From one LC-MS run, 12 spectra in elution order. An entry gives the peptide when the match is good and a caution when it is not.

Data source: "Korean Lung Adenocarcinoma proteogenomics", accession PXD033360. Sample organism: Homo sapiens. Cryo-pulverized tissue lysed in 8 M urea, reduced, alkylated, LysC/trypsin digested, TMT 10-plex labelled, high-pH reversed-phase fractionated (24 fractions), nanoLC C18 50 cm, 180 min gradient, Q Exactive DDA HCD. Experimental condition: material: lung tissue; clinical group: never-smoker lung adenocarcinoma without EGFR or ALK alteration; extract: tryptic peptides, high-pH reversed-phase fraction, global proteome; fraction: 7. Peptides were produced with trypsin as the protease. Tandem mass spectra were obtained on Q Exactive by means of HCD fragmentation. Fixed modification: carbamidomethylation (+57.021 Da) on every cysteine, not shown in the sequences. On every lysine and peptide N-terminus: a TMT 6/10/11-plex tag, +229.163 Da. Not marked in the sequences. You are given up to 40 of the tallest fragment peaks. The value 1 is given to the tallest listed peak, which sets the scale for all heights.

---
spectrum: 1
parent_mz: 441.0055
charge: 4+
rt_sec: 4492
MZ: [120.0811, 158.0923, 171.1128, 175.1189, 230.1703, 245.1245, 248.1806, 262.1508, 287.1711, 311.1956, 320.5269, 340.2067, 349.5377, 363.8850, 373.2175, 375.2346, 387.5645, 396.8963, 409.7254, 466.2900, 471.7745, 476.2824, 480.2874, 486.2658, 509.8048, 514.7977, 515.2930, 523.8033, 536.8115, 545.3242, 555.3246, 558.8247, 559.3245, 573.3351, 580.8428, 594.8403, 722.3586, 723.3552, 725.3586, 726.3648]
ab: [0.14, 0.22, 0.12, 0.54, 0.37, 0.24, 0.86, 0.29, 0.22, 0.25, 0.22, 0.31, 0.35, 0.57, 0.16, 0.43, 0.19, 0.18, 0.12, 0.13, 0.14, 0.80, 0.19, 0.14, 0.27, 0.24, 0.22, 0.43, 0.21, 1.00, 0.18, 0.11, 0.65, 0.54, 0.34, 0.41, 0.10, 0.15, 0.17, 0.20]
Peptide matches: none found

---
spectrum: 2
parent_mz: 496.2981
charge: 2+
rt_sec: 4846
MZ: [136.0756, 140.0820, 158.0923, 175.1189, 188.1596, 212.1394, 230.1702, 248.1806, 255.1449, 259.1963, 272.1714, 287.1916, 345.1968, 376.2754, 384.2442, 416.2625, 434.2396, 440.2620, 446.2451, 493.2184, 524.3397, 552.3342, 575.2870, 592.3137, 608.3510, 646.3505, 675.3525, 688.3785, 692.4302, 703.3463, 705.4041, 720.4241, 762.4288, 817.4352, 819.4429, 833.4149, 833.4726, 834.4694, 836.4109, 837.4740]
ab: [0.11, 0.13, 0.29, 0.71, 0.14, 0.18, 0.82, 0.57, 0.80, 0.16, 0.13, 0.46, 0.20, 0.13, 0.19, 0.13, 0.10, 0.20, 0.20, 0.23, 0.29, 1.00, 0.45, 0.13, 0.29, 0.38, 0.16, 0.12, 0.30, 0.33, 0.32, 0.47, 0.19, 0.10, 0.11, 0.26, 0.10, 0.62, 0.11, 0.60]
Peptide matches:
1. GPPAPAPR (98%)
Labelled peaks: 175.12 (y_1) | 272.17 (y_2) | 440.26 (y_4) | 608.35 (y_6) | 705.40 (y_7) | 287.19 (b_1) | 384.24 (b_2) | 552.33 (b_4) | 720.42 (b_6) | 158.09 (y_1-17) | 255.14 (y_2-17) | 688.38 (y_7-17) | 259.20 (a_1) | 524.34 (a_4) | 692.43 (a_6) | 434.24 (PPAPA internal) | 230.17 (intact tag)

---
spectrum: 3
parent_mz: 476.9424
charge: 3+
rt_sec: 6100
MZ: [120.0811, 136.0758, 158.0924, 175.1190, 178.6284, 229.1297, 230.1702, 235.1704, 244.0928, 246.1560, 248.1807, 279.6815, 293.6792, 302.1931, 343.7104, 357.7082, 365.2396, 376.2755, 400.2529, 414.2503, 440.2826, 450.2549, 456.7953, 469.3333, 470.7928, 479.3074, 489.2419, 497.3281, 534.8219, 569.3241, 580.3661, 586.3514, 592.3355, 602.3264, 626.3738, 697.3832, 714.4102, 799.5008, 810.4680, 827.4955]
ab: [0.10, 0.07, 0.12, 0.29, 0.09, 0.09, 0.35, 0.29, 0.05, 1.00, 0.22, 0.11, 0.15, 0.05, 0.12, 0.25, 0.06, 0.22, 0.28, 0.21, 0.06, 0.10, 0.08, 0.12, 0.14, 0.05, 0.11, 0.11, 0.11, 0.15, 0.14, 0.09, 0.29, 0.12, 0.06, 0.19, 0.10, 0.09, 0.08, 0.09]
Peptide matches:
1. RAEQLLQDAR (99%)
Labelled peaks: 175.12 (y_1) | 246.16 (y_2) | 489.24 (y_4) | 602.33 (y_5) | 586.35 (b_3) | 293.68 (b_3(2+)) | 714.41 (b_4) | 357.71 (b_4(2+)) | 827.50 (b_5) | 414.25 (b_5(2+)) | 470.79 (b_6(2+)) | 534.82 (b_7(2+)) | 592.34 (b_8(2+)) | 158.09 (y_1-17) | 229.13 (y_2-17) | 440.28 (b_2-17) | 569.32 (b_3-17) | 697.38 (b_4-17) | 810.47 (b_5-17) | 799.50 (a_5) | 244.09 (QD internal) | 230.17 (intact tag)

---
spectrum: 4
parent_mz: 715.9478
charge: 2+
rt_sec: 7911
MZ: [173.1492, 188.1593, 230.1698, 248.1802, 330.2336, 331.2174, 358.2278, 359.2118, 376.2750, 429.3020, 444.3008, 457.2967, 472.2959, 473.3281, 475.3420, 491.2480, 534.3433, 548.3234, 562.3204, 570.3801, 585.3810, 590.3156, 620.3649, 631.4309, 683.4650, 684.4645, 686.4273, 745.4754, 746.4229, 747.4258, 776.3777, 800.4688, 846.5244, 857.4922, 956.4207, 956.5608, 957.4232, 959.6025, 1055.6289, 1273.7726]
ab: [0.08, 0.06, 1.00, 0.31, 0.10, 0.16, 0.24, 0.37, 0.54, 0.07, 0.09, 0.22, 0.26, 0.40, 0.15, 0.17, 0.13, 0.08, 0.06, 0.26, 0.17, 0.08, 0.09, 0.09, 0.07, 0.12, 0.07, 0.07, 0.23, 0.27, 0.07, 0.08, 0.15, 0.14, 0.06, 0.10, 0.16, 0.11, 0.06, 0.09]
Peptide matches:
1. EIITNGVVK (90%)
Labelled peaks: 376.28 (y_1) | 475.34 (y_2) | 631.43 (y_4) | 745.48 (y_5) | 846.52 (y_6) | 959.60 (y_7) | 359.21 (b_1) | 472.30 (b_2) | 585.38 (b_3) | 686.43 (b_4) | 800.47 (b_5) | 857.49 (b_6) | 956.56 (b_7) | 1055.63 (b_8) | 331.22 (a_1) | 444.30 (a_2) | 230.17 (intact tag)

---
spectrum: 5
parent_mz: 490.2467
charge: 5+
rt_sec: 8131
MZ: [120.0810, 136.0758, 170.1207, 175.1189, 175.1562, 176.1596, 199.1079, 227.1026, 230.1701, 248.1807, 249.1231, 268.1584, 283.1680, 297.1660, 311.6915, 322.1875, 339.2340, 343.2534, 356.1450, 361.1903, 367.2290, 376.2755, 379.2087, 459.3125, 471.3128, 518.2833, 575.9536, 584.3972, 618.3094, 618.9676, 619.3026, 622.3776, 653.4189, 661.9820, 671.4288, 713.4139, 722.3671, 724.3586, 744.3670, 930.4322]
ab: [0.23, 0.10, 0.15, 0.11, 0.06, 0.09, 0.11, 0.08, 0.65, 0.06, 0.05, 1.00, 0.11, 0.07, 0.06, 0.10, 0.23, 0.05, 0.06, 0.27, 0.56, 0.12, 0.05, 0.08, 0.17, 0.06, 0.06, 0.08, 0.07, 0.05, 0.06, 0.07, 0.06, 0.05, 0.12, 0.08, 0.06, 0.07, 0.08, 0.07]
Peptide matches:
1. HPEEFNPDRFLDADGRFR (90%)
Labelled peaks: 175.12 (y_1) | 322.19 (y_2) | 268.16 (y_4(2+)) | 361.19 (y_6(2+)) | 575.95 (y_14(3+)) | 618.97 (y_15(3+)) | 661.98 (y_16(3+)) | 367.23 (b_1) | 297.17 (b_3(2+)) | 722.37 (b_4) | 518.28 (y_4-17) | 724.36 (y_12-17(2+)) | 339.23 (a_1) | 199.11 (PE-28 internal) | 227.10 (PE internal) | 356.15 (PEE internal) | 744.37 (PDRFLD internal) | 120.08 (immonium F) | 230.17 (intact tag) | 619.30 (y_15(3+) M+1)

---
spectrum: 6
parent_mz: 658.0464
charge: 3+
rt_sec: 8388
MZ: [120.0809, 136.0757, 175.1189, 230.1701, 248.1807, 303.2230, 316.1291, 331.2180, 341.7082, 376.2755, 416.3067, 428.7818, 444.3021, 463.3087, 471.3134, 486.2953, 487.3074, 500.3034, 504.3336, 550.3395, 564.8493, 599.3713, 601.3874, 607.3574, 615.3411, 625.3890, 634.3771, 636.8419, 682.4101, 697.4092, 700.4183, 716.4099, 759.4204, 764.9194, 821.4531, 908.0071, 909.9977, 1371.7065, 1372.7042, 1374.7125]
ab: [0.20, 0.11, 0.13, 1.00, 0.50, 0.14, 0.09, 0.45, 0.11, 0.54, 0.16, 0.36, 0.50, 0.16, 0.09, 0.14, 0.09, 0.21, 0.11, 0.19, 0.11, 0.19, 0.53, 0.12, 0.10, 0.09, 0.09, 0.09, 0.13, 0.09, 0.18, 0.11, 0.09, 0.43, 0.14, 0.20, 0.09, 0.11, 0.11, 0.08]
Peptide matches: no reliable match

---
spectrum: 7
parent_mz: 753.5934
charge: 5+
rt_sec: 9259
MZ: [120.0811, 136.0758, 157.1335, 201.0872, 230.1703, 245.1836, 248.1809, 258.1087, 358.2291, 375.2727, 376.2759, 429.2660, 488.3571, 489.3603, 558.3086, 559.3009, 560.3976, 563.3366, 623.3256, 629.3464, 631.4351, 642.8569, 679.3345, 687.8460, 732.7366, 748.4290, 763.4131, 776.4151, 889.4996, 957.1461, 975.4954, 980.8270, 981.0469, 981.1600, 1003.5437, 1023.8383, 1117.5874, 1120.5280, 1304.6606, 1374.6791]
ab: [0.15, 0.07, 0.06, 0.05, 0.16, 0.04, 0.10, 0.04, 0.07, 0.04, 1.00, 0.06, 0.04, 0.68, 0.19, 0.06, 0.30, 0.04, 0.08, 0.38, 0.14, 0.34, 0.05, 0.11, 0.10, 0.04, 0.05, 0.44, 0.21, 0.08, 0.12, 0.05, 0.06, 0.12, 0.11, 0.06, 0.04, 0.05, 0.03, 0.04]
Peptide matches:
1. QAEAFLNNQEYVLAHTEM(ox)PTTLEGAEAAIK (90%)
Labelled peaks: 376.28 (y_1) | 489.36 (y_2) | 245.18 (y_2(2+)) | 560.40 (y_3) | 631.44 (y_4) | 358.23 (b_1) | 429.27 (b_2) | 558.31 (b_3) | 629.35 (b_4) | 776.42 (b_5) | 889.50 (b_6) | 1003.54 (b_7) | 1117.59 (b_8) | 1374.68 (b_10) | 201.09 (AE internal) | 258.11 (QE internal) | 120.08 (immonium F) | 136.08 (immonium Y) | 230.17 (intact tag)

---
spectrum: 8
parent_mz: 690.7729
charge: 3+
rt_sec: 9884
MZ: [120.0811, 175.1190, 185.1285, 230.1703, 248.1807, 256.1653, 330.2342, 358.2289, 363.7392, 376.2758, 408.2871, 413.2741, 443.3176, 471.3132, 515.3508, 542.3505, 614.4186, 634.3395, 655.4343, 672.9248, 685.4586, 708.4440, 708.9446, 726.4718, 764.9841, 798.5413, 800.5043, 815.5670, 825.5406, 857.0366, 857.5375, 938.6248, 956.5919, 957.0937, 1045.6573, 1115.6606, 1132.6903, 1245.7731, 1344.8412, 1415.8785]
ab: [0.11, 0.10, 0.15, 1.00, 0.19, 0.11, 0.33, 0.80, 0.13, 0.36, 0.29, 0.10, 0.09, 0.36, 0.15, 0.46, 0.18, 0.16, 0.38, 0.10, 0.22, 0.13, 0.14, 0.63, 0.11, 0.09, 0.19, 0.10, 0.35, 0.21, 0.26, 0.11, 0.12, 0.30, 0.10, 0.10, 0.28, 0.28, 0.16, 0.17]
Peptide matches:
1. QIALAVLSTELAVRK (99%)
Labelled peaks: 376.28 (y_1) | 815.57 (y_5) | 408.29 (y_5(2+)) | 1045.66 (y_7) | 1132.69 (y_8) | 1245.77 (y_9) | 1344.84 (y_10) | 672.92 (y_10(2+)) | 1415.88 (y_11) | 708.44 (y_11(2+)) | 764.98 (y_12(2+)) | 800.50 (y_13(2+)) | 358.23 (b_1) | 471.31 (b_2) | 542.35 (b_3) | 655.43 (b_4) | 726.47 (b_5) | 825.54 (b_6) | 938.62 (b_7) | 515.35 (y_2-17) | 614.42 (y_3-17) | 685.46 (y_4-17) | 798.54 (y_5-17) | 1115.66 (y_8-17) | 330.23 (a_1) | 443.32 (a_2) | 185.13 (IA internal) | 256.17 (ALA internal) | 230.17 (intact tag) | 708.94 (y_11(2+) M+1)

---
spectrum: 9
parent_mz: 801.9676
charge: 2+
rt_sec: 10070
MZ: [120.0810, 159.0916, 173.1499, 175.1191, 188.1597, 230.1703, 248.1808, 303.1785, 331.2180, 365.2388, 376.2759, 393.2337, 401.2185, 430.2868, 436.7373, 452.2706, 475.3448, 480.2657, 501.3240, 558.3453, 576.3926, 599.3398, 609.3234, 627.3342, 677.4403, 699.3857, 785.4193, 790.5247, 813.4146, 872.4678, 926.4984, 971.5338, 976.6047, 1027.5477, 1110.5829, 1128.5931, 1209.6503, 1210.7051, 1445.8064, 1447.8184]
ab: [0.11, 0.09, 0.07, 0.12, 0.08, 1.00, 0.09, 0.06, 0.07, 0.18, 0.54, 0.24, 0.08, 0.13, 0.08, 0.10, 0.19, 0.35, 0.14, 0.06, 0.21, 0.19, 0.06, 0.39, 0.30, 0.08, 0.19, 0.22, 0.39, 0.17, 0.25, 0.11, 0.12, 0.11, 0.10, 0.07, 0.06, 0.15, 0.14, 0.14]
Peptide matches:
1. YSFWLTTVK (99%)
Labelled peaks: 376.28 (y_1) | 475.34 (y_2) | 576.39 (y_3) | 677.44 (y_4) | 790.52 (y_5) | 976.60 (y_6) | 1210.71 (y_8) | 393.23 (b_1) | 480.27 (b_2) | 627.33 (b_3) | 813.41 (b_4) | 926.50 (b_5) | 1027.55 (b_6) | 1128.59 (b_7) | 609.32 (b_3-18) | 1110.58 (b_7-18) | 1209.65 (b_8-18) | 365.24 (a_1) | 452.27 (a_2) | 599.34 (a_3) | 785.42 (a_4) | 401.22 (WLT internal) | 120.08 (immonium F) | 159.09 (immonium W) | 230.17 (intact tag)

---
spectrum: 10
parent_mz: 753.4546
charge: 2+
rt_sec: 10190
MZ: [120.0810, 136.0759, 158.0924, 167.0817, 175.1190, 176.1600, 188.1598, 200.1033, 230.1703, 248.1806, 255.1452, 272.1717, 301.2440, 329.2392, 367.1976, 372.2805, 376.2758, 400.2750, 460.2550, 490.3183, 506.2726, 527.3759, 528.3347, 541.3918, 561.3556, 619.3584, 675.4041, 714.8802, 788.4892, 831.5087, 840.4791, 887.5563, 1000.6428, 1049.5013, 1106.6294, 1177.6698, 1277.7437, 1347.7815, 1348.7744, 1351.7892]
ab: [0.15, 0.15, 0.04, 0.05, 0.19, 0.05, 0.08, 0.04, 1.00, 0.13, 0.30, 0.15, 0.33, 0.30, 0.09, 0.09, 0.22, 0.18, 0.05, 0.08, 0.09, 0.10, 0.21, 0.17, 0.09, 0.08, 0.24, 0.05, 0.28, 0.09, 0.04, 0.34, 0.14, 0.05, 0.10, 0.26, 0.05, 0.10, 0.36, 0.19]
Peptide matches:
1. VAQFLVIYAPR (99%)
Labelled peaks: 175.12 (y_1) | 272.17 (y_2) | 506.27 (y_4) | 619.36 (y_5) | 831.51 (y_7) | 1106.63 (y_9) | 1177.67 (y_10) | 329.24 (b_1) | 400.28 (b_2) | 528.33 (b_3) | 675.40 (b_4) | 788.49 (b_5) | 887.56 (b_6) | 1000.64 (b_7) | 158.09 (y_1-17) | 255.15 (y_2-17) | 301.24 (a_1) | 372.28 (a_2) | 200.10 (AQ internal) | 460.26 (AQFL internal) | 120.08 (immonium F) | 136.08 (immonium Y) | 230.17 (intact tag)

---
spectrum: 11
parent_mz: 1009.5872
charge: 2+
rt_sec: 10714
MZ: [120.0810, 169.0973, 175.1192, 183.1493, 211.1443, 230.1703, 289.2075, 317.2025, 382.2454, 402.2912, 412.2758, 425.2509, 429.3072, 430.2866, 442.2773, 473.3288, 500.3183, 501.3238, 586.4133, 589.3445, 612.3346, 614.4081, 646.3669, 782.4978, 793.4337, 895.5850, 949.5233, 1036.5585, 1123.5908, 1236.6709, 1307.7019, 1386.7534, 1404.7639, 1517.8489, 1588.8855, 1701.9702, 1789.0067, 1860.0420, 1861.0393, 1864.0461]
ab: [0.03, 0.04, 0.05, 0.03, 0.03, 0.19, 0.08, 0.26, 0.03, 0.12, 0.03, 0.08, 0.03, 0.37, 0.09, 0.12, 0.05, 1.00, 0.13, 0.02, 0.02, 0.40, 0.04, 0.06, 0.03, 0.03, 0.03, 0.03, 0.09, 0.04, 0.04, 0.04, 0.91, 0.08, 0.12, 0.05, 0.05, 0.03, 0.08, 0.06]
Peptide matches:
1. SIAIPAISSGVFGFPLGR (99%)
Labelled peaks: 175.12 (y_1) | 442.28 (y_4) | 589.34 (y_5) | 646.37 (y_6) | 793.43 (y_7) | 949.52 (y_9) | 1036.56 (y_10) | 1123.59 (y_11) | 1236.67 (y_12) | 1307.70 (y_13) | 1404.76 (y_14) | 1517.85 (y_15) | 1588.89 (y_16) | 1701.97 (y_17) | 317.20 (b_1) | 430.29 (b_2) | 501.32 (b_3) | 614.41 (b_4) | 782.50 (b_6) | 895.59 (b_7) | 425.25 (y_4-17) | 1386.75 (y_14-18) | 412.28 (b_2-18) | 289.21 (a_1) | 402.29 (a_2) | 473.33 (a_3) | 586.41 (a_4) | 169.10 (PA internal) | 183.15 (IP-28 internal) | 211.14 (IP internal) | 120.08 (immonium F) | 230.17 (intact tag)

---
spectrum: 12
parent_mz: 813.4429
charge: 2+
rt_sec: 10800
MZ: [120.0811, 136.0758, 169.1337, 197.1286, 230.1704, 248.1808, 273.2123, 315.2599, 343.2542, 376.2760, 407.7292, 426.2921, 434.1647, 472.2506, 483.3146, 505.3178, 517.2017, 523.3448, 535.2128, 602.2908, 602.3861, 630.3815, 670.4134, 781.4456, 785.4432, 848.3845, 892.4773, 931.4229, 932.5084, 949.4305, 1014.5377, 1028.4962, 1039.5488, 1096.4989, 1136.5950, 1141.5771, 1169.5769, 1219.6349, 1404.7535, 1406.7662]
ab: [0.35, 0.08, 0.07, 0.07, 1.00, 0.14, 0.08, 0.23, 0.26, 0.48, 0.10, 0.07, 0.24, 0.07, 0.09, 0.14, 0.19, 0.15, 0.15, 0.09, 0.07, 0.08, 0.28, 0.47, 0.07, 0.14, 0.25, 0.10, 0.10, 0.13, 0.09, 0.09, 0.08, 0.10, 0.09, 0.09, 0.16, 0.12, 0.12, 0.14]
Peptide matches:
1. LM(ox)GFFDFFK (99%)
Labelled peaks: 376.28 (y_1) | 523.34 (y_2) | 670.41 (y_3) | 785.44 (y_4) | 932.51 (y_5) | 1136.60 (y_7) | 343.25 (b_1) | 1219.63 (y_8-64) | 426.29 (b_2-64) | 483.31 (b_3-64) | 630.38 (b_4-64) | 892.48 (b_6-64) | 1039.55 (b_7-64) | 315.26 (a_1) | 781.45 (prec-64(2+)) | 120.08 (immonium F) | 230.17 (intact tag)